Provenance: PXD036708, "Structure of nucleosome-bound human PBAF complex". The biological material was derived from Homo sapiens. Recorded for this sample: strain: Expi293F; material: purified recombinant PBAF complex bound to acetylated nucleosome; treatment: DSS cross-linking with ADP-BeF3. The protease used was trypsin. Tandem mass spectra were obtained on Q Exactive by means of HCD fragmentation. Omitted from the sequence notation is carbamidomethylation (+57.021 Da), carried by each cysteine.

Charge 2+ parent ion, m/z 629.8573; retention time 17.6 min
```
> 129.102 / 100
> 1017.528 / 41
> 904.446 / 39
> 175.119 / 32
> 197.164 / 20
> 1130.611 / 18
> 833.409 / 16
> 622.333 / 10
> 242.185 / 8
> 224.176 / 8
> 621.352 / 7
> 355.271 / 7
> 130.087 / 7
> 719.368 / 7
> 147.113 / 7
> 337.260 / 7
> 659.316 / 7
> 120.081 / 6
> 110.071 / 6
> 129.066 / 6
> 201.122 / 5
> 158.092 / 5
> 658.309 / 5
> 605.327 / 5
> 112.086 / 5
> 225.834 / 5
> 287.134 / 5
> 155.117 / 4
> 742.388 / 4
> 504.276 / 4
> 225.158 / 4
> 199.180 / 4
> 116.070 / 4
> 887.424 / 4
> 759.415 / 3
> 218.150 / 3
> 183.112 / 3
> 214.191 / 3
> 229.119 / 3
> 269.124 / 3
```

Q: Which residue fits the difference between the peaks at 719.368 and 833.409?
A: Measured gap 114.041 versus residue mass 114.043: a match to asparagine (N).

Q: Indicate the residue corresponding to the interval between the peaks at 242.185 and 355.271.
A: The step is 113.086; leucine or isoleucine (L/I) has residue mass 113.084 and matches it.

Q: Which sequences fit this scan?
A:
1. KLIANNTTVER: 0.99

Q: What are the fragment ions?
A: 112.086 = immonium R-NH3 | 158.092 = y1-NH3 | 175.119 = y1 | 183.112 = internal TV-H2O | 201.122 = internal TV | 214.191 = a2 | 224.176 = b2-H2O | 225.158 = b2-NH3 | 229.119 = internal VE | 242.185 = b2 | 287.134 = y2-NH3 | 337.260 = b3-H2O | 355.271 = b3 | 504.276 = y4 | 605.327 = y5 | 719.368 = y6 | 833.409 = y7 | 887.424 = y8-NH3 | 904.446 = y8 | 1017.528 = y9 | 1130.611 = y10

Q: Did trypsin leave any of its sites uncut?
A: The peptide has 1, after K1.

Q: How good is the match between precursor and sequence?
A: m/z calculated: 629.8593. Resulting error: -3.2 ppm.